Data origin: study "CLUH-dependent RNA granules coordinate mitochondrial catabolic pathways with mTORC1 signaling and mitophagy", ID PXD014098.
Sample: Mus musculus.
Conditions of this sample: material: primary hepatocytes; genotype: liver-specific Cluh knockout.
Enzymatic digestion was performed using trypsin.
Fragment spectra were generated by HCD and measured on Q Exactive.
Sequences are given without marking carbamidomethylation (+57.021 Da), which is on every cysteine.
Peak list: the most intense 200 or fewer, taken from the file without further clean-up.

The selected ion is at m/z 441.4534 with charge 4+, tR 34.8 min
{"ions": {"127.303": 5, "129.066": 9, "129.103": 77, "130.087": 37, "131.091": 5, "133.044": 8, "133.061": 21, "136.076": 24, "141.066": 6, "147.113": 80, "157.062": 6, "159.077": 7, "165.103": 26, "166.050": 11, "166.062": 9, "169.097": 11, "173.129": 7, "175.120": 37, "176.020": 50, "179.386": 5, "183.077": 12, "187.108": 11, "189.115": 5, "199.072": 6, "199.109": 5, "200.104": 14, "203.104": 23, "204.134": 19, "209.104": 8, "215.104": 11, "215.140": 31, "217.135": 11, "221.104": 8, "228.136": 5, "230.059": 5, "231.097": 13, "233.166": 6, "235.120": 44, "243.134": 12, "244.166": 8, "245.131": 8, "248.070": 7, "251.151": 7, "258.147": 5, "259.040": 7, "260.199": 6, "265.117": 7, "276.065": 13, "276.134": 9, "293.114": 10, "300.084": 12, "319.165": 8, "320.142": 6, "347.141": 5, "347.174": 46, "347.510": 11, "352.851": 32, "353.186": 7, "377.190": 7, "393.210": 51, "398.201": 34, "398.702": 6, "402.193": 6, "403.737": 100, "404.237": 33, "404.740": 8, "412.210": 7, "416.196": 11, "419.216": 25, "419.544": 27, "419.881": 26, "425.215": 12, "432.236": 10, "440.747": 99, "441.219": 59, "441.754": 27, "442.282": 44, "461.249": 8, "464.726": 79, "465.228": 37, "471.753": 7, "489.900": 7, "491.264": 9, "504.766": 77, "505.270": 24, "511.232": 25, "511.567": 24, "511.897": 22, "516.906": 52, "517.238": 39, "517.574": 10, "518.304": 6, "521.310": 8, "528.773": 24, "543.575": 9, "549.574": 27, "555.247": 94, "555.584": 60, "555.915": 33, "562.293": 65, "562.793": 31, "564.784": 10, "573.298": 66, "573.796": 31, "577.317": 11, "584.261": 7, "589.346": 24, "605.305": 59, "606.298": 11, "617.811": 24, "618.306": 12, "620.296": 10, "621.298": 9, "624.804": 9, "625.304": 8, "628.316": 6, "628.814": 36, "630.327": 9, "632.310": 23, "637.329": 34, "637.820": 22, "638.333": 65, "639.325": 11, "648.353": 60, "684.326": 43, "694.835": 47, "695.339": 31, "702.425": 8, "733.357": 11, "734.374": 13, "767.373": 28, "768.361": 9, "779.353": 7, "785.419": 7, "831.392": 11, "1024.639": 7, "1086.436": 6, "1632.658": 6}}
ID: VDCDQHSDIAQRYR
Match confidence: high
Modified residues: only the fixed ones
Monoisotopic mass: 1761.7853 Da
Bond coverage: 9 of 13
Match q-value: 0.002
Protein match: Endoplasmic reticulum resident protein 44 (Erp44, Q9D1Q6)
Protein positions: 90-103
Observed mass: 1761.784 Da
Interpreted peaks: [(133.044, "immonium C(cam)"), (136.076, "immonium Y"), (175.120, "y1"), (187.108, "a2"), (215.104, "b2"), (347.141, "a3"), (403.737, "y6²⁺"), (404.237, "y6²⁺ M+1"), (404.740, "y6²⁺ M+2"), (425.215, "y10³⁺"), (461.249, "y7²⁺"), (504.766, "y8²⁺"), (505.270, "y8²⁺ M+1"), (516.906, "y12³⁺"), (517.238, "y12³⁺ M+1"), (517.574, "y12³⁺ M+2"), (555.247, "y13³⁺"), (555.584, "y13³⁺ M+1"), (555.915, "y13³⁺ M+2"), (564.784, "y9-NH3²⁺"), (573.298, "y9²⁺"), (573.796, "y9²⁺ M+1"), (628.316, "y10-H2O²⁺"), (628.814, "y10-NH3²⁺"), (637.329, "y10²⁺"), (694.835, "y11²⁺"), (695.339, "y11²⁺ M+1")]